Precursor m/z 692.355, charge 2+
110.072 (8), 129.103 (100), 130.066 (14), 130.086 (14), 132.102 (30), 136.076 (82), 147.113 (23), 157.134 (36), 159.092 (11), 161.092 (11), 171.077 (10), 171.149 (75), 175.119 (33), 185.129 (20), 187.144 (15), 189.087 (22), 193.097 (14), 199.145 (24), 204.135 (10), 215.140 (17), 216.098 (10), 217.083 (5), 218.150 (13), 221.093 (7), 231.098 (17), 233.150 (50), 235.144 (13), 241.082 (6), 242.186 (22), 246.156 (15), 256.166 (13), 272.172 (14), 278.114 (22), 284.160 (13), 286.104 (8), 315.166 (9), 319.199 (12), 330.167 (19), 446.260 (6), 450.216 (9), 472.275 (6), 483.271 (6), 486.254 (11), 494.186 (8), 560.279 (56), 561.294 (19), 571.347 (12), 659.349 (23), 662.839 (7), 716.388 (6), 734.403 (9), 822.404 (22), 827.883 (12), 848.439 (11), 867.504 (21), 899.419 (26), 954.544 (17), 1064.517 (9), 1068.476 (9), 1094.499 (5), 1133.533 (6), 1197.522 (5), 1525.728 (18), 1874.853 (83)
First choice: LKTEVYNTDSTI, probability 99%
Formula: C60H98N14O23; Explained intensity: 23%; Backbone bonds with an ion: 8 of 11; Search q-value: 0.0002; Neutral mass: 1382.695 Da
Fragment ions: 132.10 = y1, 136.08 = imm Y, 215.14 = y2-H2O, 233.15 = y2, 242.19 = b2, 330.17 = int(TEV), 472.28 = b4, 494.19 = int(YNTD), 571.35 = b5, 716.39 = b6-H2O, 734.40 = b6, 848.44 = b7, 1064.52 = b9, 1133.53 = b10-H2O

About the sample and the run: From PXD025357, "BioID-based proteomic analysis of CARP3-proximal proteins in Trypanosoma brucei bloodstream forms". The sample was prepared from Trypanosoma brucei. Sample details: material: cells; time: bloodstream form. The proteins had been digested by trypsin. MS instrument: Q Exactive. Where isotope peaks gave a fragment's charge, it was converted to its singly charged m/z.